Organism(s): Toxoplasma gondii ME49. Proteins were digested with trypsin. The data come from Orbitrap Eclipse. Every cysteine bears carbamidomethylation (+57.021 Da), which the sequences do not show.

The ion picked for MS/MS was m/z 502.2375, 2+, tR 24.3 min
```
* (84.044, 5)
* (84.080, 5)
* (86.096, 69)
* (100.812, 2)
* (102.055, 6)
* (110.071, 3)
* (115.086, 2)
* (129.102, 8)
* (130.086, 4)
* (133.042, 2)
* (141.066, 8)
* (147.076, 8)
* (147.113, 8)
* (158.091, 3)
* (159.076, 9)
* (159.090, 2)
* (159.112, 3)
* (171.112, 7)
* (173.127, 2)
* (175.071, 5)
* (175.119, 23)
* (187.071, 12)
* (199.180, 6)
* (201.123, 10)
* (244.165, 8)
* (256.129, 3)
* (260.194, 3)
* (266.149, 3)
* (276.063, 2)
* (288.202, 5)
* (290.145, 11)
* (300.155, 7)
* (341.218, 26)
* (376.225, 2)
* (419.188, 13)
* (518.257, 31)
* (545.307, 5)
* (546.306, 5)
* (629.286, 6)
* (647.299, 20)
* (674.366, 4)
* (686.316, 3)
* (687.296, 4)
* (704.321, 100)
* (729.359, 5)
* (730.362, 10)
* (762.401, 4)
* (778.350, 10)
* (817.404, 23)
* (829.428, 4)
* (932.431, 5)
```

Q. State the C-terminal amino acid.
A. R = arginine.

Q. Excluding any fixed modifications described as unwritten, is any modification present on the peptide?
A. The answer is no.

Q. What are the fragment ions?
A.
175.119,y1
290.145,y2
419.188,y3
518.257,y4
647.299,y5
704.321,y6
817.404,y7
932.431,y8
187.071,b2
300.155,b3
158.091,y1-NH3
629.286,y5-H2O
686.316,y6-H2O
687.296,y6-NH3
159.076,a2
171.112,LG internal
84.044,Imm-E-H2O
86.096,Imm-L/I
102.055,Imm-E

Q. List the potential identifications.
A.
1. ADLGEVEDR, 0.99